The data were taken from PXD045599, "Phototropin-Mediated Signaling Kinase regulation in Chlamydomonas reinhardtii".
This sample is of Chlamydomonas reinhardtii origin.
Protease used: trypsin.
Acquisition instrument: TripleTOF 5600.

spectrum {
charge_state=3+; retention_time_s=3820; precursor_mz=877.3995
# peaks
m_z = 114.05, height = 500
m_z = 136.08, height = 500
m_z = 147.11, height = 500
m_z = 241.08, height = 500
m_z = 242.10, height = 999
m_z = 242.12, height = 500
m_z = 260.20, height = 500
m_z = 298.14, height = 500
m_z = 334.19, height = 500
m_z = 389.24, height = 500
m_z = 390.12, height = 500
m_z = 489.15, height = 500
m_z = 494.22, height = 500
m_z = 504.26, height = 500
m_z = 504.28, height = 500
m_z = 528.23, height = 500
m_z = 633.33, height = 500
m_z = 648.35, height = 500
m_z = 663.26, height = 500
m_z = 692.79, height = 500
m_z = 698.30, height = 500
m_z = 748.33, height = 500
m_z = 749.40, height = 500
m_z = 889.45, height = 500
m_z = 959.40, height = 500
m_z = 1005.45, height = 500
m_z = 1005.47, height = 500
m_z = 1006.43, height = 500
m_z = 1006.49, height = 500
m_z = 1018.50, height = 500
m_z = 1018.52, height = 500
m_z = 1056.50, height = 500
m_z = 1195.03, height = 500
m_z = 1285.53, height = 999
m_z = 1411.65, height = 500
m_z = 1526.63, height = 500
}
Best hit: [+42.0106]-AQPPRPAEEYDDDVQEDEDELK
Certainty: very likely, 90%
Competing matches: none
Formula: C110H164N28O47; Calculated mass: 2629.1304 Da; Matched intensity: 39%; Neutral mass: 2629.177 Da; Stretches of unproven order: P3-E8, Y10-D13, Q15-E16, D17-E18, L21-K22
Fragment matches: b1 (114.05), imm(Y) (136.08), b2 (242.12), y2 (260.20), int PAE (298.14), y3 (389.24), y8-18^2+ (494.22), y4 (504.26), int PPRPAE (648.35), y6 (748.33), b8 (889.45), y8 (1005.45), b9 (1018.50), y20^2+ (1195.03), b13 (1526.63)